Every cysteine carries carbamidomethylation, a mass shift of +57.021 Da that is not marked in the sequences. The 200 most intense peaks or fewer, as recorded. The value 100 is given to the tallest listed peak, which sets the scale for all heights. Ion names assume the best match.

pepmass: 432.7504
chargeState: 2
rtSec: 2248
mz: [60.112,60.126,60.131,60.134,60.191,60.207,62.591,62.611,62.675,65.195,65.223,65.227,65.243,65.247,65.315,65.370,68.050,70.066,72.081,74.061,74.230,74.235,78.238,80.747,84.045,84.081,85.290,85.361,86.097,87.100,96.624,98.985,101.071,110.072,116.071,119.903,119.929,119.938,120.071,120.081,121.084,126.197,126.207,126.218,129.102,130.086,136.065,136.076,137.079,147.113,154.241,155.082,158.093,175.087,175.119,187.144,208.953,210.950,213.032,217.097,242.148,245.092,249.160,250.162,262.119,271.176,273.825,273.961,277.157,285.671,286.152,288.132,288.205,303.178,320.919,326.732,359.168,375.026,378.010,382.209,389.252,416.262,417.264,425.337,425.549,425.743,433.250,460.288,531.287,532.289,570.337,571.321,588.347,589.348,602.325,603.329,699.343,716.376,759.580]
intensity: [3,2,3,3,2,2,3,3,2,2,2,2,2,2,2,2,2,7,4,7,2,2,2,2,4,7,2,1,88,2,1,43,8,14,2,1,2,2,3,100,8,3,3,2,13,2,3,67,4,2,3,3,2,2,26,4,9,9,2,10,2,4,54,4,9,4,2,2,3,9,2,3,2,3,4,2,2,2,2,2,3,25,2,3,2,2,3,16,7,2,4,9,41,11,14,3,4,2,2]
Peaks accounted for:
- 175.119: y1 +R
- 288.205: y2 +I
- 389.252: y3 +T
- 460.288: y4 +A
- 588.347: y5 +Q
- 277.157: b2 +YI
- 158.093: y1-NH3
- 271.176: y2-NH3
- 570.337: y5-H2O
- 571.321: y5-NH3
- 285.671: y5-H2O^2+
- 249.160: a2
- 242.148: int. IQ
- 74.061: T immonium
- 84.045: Q-NH3 immonium
- 86.097: L/I immonium
- 101.071: Q immonium
- 136.076: Y immonium
- 87.100: L/I immonium M+1
- 137.079: Y immonium M+1
- 250.162: a2 M+1
- 589.348: y5 M+1
Interpretation: YIQATIR (firm)
Mods: none
Calculated mass: 863.4865 Da
Mass error: -0.3 ppm
Matched intensity: 47%
Backbone bonds with an ion: 5 of 6
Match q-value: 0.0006
Residues the ladder does not order: Y1-I2

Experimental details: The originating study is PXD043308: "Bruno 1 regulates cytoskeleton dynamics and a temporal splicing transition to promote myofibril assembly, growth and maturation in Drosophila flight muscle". The sample was taken from Drosophila melanogaster. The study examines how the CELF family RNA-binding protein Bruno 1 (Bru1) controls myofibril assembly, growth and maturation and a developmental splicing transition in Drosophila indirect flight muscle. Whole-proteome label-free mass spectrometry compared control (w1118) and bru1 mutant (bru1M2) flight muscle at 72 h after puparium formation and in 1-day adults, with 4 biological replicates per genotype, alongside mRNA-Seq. The sample: material: flight muscle. The protease used was trypsin. Fragmentation: HCD; instrument: Q Exactive HF.